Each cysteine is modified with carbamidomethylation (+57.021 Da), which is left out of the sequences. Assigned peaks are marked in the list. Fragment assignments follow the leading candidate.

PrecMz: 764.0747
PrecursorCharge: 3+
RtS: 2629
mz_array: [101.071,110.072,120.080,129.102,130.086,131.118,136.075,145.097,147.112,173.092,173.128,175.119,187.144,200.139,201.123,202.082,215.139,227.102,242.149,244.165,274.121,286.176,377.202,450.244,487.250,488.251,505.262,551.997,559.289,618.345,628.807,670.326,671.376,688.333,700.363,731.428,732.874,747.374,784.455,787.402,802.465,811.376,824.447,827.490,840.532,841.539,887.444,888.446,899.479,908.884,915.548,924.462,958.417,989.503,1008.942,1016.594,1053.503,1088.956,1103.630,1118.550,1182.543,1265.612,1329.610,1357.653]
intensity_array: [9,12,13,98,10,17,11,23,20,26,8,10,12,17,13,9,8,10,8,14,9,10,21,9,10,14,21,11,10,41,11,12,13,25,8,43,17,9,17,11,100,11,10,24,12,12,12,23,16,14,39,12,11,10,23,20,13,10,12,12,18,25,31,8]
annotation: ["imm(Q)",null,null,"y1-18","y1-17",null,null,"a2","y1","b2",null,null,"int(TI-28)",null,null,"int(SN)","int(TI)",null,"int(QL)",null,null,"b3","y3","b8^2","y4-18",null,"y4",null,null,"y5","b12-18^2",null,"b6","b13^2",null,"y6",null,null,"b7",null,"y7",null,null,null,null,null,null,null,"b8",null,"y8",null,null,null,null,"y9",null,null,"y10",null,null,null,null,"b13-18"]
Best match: TAIKEQLDSSNSTIAILQTEK
How sure: 99%
PTMs: none
Formula: C97H168N26O37
Calculated mass: 2289.2064 Da
Bond coverage: 14 of 20
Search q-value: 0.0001
Species: Homo sapiens
Neutral mass: 2289.202 Da
Stretches of unproven order: T1-A2, K4-Q6, S9-N11, T19-E20
Probable co-eluting peptide: AKFEELNM[+15.9949]DLFR [z=2] - y1 (175.12), b2 (200.14), y6 (811.38), y7 (924.46), y8 (1053.50), y9 (1182.54), y10 (1329.61)

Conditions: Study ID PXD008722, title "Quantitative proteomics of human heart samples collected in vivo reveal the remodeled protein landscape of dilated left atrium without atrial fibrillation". Taxon: Homo sapiens. Recorded for this sample: material: right atrium biopsy; clinical group: mitral valve regurgitation; fraction: 3. Proteins were cut into peptides with trypsin. Peptides were fragmented with HCD and the spectra were recorded on Q Exactive.